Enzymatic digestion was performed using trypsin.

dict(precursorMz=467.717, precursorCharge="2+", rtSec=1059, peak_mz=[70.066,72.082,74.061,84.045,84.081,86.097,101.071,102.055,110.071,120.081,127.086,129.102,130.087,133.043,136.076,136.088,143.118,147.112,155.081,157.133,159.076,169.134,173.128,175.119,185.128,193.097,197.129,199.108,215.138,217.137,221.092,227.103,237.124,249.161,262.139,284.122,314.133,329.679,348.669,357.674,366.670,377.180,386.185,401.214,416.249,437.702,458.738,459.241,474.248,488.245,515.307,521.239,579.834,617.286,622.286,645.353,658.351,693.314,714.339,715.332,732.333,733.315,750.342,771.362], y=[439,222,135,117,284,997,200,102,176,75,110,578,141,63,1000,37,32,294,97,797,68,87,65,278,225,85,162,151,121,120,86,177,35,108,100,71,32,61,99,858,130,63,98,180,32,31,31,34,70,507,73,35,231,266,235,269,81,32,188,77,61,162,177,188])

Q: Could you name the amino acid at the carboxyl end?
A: R, that is, arginine.

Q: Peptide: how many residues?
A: A total of 8 residues.

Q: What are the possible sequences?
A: YGPESPER
How sure: 0.99

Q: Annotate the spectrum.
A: immonium P = 70.066, immonium E-H2O = 84.045, immonium E = 102.055, immonium Y = 136.076, y_1 = 175.119, a_2 = 193.097, b_2 = 221.092, internal GPE = 284.122, internal PES = 314.133, y_6-H2O++ = 348.669, y_6++ = 357.674, y_7-H2O++ = 377.180, y_7++ = 386.185, y_3 = 401.214, y_4 = 488.245, y_5 = 617.286, y_6 = 714.339, y_7 = 771.362

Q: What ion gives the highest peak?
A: The peak at m/z 136.076 is the ion immonium Y, which here means the immonium ion of tyrosine.

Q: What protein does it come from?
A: Ectonucleotide pyrophosphatase/phosphodiesterase family member 7 (ENPP7, Q6UWV6, Homo sapiens), residues 205 to 212; the same sequence is also encoded elsewhere (other genes: 1).

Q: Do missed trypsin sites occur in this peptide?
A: There are none.